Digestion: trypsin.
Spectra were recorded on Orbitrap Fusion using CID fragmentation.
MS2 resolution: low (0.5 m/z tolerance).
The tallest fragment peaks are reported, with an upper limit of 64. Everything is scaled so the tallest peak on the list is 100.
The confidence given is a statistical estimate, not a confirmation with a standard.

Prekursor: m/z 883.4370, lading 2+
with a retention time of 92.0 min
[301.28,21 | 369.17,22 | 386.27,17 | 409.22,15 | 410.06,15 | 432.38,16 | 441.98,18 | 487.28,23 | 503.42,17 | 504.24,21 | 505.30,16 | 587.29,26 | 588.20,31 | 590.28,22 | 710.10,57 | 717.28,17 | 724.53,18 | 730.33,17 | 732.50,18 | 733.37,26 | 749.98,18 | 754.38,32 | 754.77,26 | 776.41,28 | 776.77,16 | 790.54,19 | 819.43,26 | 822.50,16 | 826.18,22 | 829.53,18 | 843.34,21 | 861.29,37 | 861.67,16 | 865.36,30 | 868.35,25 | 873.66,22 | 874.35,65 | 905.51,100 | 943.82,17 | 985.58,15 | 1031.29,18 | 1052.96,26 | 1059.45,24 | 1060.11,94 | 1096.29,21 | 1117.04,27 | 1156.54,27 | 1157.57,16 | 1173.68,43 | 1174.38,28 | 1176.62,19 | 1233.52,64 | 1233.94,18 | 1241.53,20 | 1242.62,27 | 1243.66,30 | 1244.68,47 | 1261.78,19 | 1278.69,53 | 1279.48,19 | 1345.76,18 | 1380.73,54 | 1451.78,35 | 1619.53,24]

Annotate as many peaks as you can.
mz,ion
432.38,y4
503.42,y5 +A
590.28,y6 +S
776.41,y7 +W
905.51,y8 +E
1233.52,y11 +DNV
1380.73,y12 +F
1451.78,y13 +A
790.54,y14^2 +Q
386.27,b4
861.29,b8
1176.62,b10 +EW
369.17,b4-NH3
843.34,b8-H2O
874.35,p-H2O^2

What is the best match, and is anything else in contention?
VSQAFDNVEWSATALK - secure

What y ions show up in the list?
y4, y5, y6, y7, y8, y11, y12, y13 and y14.